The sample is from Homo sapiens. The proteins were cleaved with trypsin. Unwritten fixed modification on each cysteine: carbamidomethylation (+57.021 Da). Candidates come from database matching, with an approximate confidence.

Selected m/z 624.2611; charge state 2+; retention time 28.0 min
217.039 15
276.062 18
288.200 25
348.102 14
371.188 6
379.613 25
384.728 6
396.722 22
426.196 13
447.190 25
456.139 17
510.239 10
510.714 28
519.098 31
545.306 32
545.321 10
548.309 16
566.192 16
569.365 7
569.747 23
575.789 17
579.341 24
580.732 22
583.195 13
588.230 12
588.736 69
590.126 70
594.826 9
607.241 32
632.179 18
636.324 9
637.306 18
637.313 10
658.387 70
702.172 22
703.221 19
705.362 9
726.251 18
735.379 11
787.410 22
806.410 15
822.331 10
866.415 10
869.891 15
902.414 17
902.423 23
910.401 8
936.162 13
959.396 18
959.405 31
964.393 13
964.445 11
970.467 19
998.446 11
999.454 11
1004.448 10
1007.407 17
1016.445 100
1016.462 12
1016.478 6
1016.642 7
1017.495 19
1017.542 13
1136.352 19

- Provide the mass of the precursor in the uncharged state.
  It comes to 1246.508 Da, via (m/z − 1.00728) × 2.

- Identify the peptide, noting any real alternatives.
  ACDY[Phospho]IQELR (secure, 99%)

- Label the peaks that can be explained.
  288.200 y2+; 545.306 y4+; 588.736 y8++; 590.126 b4+; 632.179 int(CDY[Phospho]I); 658.387 y5+; 703.221 b5+; 998.446 y7-H2O+; 999.454 y7-H2O+ isotope; 1016.445 y7+